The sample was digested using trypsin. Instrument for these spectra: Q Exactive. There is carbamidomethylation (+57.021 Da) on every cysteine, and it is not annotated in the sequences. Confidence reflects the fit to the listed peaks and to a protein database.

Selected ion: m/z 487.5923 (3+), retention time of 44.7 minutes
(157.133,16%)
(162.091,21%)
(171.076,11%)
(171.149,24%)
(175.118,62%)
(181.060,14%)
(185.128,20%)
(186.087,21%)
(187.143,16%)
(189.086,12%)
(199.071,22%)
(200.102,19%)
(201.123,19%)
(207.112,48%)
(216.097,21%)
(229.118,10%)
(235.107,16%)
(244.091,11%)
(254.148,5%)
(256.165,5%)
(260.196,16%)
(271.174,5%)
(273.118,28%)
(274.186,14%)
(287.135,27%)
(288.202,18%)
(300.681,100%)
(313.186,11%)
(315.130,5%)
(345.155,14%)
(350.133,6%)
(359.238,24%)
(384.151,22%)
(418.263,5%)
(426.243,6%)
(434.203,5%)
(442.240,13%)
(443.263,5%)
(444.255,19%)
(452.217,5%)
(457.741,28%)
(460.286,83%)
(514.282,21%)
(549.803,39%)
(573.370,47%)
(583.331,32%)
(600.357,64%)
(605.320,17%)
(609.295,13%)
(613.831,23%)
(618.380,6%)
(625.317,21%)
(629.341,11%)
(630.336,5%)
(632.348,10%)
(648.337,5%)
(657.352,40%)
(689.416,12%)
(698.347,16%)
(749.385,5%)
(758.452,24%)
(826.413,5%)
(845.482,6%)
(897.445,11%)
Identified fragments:
y(1)	175.118
y(5)	600.357
y(5)++	300.681
y(8)++	457.741
y(9)++	514.282
y(10)++	549.803
y(11)++	613.831
y(12)++	657.352
b(2)	235.107
b(4)	434.203
y(5)-NH3	583.331
y(7)-NH3	826.413
y(8)-NH3	897.445
y(11)-NH3++	605.320
y(12)-H2O++	648.337
b(3)-H2O	345.155
a(2)	207.112
int AL-CO	157.133
int AL	185.128
int QA	200.102
int SQ	216.097
int QD	244.091
int ALA	256.165
int SQA	287.135
int QAL	313.186
int AQD	315.130
int PATR	426.243
Sequence: FSQALAQDPATRR, 99%
Explained intensity: 52%
Bonds covered: 7 of 12
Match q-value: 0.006
Measured neutral mass: 1459.755 Da